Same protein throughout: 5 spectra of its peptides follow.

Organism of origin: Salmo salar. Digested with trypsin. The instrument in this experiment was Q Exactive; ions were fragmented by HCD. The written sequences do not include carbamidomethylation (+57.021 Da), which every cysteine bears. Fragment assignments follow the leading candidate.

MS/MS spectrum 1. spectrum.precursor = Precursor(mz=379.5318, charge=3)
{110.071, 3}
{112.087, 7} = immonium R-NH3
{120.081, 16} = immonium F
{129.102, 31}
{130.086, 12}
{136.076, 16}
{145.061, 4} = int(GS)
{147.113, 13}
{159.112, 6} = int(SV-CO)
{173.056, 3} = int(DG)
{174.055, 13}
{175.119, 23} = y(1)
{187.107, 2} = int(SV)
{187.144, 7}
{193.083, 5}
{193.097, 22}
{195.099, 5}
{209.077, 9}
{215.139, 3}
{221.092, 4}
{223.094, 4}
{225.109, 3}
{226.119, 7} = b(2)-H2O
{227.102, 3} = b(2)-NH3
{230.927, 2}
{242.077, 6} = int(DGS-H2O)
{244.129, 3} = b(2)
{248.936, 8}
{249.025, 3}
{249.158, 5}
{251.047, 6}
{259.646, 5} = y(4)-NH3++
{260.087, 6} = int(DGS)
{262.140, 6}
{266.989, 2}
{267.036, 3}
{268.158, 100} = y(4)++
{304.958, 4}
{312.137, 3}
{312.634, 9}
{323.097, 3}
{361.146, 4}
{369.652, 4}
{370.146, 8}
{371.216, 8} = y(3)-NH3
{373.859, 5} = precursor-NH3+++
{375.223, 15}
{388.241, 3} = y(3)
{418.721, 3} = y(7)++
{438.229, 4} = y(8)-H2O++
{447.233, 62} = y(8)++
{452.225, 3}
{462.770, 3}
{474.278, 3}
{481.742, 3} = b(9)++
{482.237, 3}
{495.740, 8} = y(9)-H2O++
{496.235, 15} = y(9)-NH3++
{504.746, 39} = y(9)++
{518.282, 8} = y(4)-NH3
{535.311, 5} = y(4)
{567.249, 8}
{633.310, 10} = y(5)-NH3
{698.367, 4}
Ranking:
1. KDGSVDFGRR - confident

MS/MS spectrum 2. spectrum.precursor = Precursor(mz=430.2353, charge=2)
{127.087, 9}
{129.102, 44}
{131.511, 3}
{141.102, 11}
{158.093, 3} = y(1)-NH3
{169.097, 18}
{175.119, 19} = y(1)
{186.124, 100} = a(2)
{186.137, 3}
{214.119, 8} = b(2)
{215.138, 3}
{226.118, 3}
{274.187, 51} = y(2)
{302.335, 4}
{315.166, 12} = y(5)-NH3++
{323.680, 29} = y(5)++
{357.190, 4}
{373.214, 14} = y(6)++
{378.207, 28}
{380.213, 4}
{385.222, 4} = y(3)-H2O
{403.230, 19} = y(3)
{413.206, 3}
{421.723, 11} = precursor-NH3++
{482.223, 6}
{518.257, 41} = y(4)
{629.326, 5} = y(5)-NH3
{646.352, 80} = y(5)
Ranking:
1. NVKDEVR - confident

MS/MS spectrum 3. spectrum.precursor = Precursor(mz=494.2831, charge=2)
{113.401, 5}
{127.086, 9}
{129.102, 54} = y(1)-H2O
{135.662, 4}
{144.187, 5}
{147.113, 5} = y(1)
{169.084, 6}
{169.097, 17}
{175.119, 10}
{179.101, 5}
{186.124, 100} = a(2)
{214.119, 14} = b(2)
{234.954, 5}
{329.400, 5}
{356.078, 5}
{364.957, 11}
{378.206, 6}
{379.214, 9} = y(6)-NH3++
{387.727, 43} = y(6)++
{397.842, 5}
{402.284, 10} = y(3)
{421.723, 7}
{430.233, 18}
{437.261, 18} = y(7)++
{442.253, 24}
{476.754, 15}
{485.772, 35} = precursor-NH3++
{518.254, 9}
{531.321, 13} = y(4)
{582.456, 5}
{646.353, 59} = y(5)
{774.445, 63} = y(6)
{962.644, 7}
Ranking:
1. NVKDEVRK - confident

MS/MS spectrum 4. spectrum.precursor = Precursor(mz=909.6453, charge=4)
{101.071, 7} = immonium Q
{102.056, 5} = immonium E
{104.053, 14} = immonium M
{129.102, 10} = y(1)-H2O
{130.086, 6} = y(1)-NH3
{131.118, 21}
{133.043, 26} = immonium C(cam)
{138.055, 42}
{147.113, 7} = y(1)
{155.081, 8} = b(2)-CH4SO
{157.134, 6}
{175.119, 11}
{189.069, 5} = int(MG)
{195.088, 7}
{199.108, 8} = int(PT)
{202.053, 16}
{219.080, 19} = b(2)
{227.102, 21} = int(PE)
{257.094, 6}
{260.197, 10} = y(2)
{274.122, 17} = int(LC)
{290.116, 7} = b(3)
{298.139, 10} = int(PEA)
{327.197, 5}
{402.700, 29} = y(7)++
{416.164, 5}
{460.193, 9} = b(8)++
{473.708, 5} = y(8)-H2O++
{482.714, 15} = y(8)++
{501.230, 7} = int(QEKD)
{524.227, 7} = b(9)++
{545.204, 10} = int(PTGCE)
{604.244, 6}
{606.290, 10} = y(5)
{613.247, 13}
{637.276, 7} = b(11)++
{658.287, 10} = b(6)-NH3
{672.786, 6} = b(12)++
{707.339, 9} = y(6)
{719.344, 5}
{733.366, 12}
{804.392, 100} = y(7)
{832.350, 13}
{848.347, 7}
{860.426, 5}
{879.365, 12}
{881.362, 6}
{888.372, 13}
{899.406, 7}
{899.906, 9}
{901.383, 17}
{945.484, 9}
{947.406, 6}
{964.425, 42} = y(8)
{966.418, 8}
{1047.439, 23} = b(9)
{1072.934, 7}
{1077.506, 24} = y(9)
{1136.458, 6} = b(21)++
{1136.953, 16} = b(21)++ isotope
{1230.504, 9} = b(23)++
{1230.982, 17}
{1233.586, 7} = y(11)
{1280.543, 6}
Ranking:
1. AM(+15.99)AQEKDEQPEAGGCTHASEQMGVLCPTGCELK - confident

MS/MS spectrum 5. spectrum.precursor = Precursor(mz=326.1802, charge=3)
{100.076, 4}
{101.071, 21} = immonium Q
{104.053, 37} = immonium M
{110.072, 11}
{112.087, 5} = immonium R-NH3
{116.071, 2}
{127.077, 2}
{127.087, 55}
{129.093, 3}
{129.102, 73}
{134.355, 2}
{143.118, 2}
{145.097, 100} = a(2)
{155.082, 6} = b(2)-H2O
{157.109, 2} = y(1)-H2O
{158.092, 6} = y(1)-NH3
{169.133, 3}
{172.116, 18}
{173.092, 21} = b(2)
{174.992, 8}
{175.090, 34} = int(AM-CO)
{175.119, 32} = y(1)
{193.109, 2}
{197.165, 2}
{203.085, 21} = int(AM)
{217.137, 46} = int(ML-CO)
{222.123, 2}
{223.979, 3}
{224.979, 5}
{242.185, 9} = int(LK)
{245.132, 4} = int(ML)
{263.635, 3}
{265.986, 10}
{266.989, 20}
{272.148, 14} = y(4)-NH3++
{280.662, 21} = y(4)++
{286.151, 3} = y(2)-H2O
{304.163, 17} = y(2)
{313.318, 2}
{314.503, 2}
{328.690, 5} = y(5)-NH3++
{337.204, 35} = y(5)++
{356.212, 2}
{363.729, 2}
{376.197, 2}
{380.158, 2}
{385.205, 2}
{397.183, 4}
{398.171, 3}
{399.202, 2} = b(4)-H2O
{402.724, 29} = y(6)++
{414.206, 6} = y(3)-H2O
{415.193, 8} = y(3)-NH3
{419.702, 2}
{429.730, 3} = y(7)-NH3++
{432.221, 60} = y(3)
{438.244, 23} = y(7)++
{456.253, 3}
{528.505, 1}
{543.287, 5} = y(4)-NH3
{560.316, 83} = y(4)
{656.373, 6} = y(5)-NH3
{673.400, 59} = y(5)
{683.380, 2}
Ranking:
1. TAMLKQER - confident

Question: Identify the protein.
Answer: Fibrinogen beta chain (LOC106578170, A0A1S3NAJ7).

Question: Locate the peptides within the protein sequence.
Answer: AMAQEKDEQPEAGGCTHASEQMGVLCPTGCELK (77-109), TAMLKQER (110-117), NVKDEVR (118-124), NVKDEVRK (118-125), KDGSVDFGRR (282-291).

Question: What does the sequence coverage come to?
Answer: covered=59; length=486 residues; coverage=12%